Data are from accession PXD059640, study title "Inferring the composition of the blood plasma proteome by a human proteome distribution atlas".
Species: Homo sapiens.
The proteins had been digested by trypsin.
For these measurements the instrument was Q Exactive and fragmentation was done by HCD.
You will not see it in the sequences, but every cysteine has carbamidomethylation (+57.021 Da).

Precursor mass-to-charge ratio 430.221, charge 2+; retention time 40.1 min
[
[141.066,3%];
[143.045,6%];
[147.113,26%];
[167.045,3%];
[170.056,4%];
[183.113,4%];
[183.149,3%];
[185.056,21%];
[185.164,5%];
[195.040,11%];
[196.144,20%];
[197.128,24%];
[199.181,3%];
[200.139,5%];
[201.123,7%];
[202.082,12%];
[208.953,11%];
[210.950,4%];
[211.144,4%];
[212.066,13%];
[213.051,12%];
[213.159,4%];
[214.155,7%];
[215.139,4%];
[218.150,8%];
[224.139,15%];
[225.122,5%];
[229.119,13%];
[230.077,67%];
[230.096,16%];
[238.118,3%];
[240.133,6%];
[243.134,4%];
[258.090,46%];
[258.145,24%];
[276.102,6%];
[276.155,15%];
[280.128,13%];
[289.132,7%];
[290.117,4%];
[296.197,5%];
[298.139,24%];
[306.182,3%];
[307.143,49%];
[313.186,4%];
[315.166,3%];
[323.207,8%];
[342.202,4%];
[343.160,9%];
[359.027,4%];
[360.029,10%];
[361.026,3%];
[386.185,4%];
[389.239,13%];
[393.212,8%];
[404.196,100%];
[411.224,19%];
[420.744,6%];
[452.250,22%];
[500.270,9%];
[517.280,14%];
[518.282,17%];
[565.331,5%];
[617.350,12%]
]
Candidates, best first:
1. DNLIPCK (98%)
PTMs: only the fixed ones; Theoretical neutral mass: 858.4269 Da; Backbone bonds with an ion: 5 of 6
Peaks accounted for: 147.11 -> y1 +K, 307.14 -> y2 +C, 404.20 -> y3 +P, 517.28 -> y4 +I, 230.08 -> b2 +DN, 343.16 -> b3 +L, 289.13 -> y2-H2O, 290.12 -> y2-NH3, 386.19 -> y3-H2O, 212.07 -> b2-H2O, 213.05 -> b2-NH3, 202.08 -> a2, 315.17 -> a3